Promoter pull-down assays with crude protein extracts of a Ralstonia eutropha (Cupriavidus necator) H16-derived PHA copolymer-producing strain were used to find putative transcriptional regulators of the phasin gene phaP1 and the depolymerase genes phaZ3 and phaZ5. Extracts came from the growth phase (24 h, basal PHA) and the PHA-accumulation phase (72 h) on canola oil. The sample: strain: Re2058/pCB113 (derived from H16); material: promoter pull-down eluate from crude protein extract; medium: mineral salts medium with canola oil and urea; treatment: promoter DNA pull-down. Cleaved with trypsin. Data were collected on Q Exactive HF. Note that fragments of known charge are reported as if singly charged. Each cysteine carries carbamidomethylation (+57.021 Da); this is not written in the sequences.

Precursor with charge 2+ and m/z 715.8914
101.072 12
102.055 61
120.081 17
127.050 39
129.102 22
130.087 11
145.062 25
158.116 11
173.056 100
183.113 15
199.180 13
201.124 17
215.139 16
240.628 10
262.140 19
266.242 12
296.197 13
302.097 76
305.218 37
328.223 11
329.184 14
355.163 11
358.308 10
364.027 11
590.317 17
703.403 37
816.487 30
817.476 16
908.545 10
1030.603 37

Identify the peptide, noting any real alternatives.
GDEVTLILTNLDK (prob. 99%)

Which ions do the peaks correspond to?
102.055 [imm. E]; 129.102 [y(1)-18]; 130.087 [y(1)-17]; 145.062 [a(2)]; 173.056 [b(2)]; 183.113 [VT-18 internal]; 201.124 [VT internal]; 215.139 [TL internal]; 262.140 [y(2)]; 302.097 [b(3)]; 328.223 [TLI internal]; 329.184 [LTN internal]; 590.317 [y(5)]; 703.403 [y(6)]; 816.487 [y(7)]; 1030.603 [y(9)]

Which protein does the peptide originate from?
Nitrous-oxide reductase (nosZ, Q59105), residues 571 to 583.